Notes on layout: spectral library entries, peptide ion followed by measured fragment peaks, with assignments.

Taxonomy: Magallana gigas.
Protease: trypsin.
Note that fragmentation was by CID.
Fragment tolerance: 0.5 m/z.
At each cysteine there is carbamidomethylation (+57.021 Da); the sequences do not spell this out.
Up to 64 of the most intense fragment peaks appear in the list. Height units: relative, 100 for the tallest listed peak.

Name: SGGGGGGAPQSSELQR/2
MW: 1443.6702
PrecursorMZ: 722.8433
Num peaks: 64
303.28 2 y_2
339.19 2
355.17 3 b_6-18
394.18 6
395.24 3
412.20 5 b_7-18
416.31 6 y_3
465.23 11
466.19 3
472.97 5
483.19 42 b_8-18
484.18 8 b_8-18 M+1
501.22 11 b_8
502.23 2 b_8 M+1
545.29 5 y_4
593.57 2
594.28 3
622.46 6 y_13^2+
632.36 4 y_5
649.78 2
650.96 10 y_14^2+
658.66 7
659.32 4
663.35 2
669.56 2
670.49 3
674.82 2
678.31 2
679.34 2 y_15^2+
687.51 3
690.49 3
691.53 2
694.37 2
701.23 2
704.53 16
705.40 15
706.33 3
708.22 3 b_10-18
711.10 2
713.98 35 precursor-18^2+
714.81 3
813.42 2 b_11
833.61 2
847.47 2 y_7
900.38 2 b_12
927.52 2 y_8-17
944.47 100 y_8
945.45 36 y_8 M+1
950.50 3
962.53 2
1011.51 2 b_13-18
1012.41 2
1015.47 7 y_9
1016.44 3 y_9 M+1
1029.38 3 b_13
1051.46 3
1072.53 6 y_10
1073.47 3 y_10 M+1
1129.54 3 y_11
1130.49 2 y_11 M+1
1142.52 2 b_14
1186.61 2
1270.58 3 b_15
1271.56 2 b_15 M+1
Confidence: almost certain, 99%

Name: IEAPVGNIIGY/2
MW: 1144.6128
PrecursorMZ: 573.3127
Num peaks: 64
239.10 13 y_2
243.17 7 b_2
314.24 13 b_3
352.31 8 y_3
425.33 6
454.31 8
457.67 6
459.08 9
465.27 23 y_4
469.96 9
472.58 8
483.27 13
484.24 6
487.43 7
498.51 7
501.41 41
502.39 6
507.01 6
507.96 8
510.33 32 b_5
511.40 6 b_5 M+1
513.30 6
516.32 9
517.32 13
518.47 7
526.36 7
527.42 6
528.46 9
529.32 20
530.27 6
535.36 11
537.32 10
538.26 13
541.63 6
542.39 7
544.33 6
545.24 12
548.23 7
550.08 8
550.95 14
553.04 9
555.25 70
556.29 26
557.27 6
558.52 25
559.43 16
560.72 10
561.48 21
562.31 10
564.06 100 precursor-18^2+
564.82 42
636.41 27 y_6
681.40 19 b_7
696.16 20
728.63 7
729.79 7
734.18 8
745.62 34
746.47 23
774.09 25
794.45 18 b_8
832.51 33 y_8
907.56 39 b_9
944.53 6
Confidence: almost certain, 99%